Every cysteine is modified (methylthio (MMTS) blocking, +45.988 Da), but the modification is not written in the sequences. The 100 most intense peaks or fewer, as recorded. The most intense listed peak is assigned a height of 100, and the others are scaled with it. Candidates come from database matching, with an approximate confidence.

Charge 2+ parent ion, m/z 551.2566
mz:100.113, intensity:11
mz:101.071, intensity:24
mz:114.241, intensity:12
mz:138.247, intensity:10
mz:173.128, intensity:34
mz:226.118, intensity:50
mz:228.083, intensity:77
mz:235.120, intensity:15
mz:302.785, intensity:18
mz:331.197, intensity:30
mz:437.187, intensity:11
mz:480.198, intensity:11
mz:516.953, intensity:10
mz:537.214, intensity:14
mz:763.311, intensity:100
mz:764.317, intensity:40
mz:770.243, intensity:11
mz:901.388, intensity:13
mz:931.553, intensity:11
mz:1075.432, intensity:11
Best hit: LPQPEGCPSK, 90%
Modified residues: only the fixed ones
Monoisotopic mass: 1100.4995 Da
Error: -0.7 ppm
Bonds covered: 4 of 9
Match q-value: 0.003
Taxon: Homo sapiens
Neutral mass: 1100.499 Da
Residues whose order the peaks leave open: L1-Q3, P4-E5, P8-K10
Annotated peaks: 331.20 (y3), 480.20 (y4), 537.21 (y5), 763.31 (y7), 437.19 (y8-H2O++), 101.07 (Q immonium), 764.32 (y7 isotope)

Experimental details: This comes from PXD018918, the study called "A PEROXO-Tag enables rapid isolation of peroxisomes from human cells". Species sampled: Homo sapiens. Recorded for this sample: strain: HEK293T; material: whole-cell lysate; extract: none (whole-cell digest); pool: Control-PEROXO and HA-PEROXO cells combined, high pH fractionated. Digestion enzyme: trypsin. Acquisition was done on Q Exactive HF-X.